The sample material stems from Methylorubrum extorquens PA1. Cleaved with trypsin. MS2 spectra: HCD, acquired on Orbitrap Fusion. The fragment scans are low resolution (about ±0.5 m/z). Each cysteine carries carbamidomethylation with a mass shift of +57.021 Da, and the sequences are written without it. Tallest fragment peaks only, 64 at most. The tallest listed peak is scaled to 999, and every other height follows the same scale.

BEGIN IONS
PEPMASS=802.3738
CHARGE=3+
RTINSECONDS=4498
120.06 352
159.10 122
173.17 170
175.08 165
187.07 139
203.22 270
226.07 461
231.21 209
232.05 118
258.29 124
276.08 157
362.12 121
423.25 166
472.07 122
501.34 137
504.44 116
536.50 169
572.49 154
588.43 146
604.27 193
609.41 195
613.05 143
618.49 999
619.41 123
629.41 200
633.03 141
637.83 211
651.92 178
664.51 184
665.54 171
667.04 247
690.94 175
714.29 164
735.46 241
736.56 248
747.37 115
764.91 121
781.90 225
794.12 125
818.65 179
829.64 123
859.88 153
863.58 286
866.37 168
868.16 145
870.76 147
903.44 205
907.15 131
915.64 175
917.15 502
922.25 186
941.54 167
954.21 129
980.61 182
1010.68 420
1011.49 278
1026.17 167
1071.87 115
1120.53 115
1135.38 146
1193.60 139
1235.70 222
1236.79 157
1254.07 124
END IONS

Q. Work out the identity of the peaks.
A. 175.08 y1 +R, 423.25 y3 +FT, 536.50 y4 +I, 664.51 y5 +Q, 735.46 y6 +A, 863.58 y7 +Q, 1010.68 y8 +F, 1235.70 y10 +PQ, 618.49 y10++, 231.21 b2 +VM, 258.29 y2-H2O, 954.21 y18-H2O++, 203.22 a2, 120.06 imm(F), 1011.49 y8 iso1, 1236.79 y10 iso1

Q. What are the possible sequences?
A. VMSYGSMGGDGQPQFQAQIFTR [99%]

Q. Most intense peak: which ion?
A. Ion: y10++. m/z: 618.49. Corresponds to the last 10 residues (PQFQAQIFTR), charge 2+.

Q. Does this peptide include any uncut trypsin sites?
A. No, none.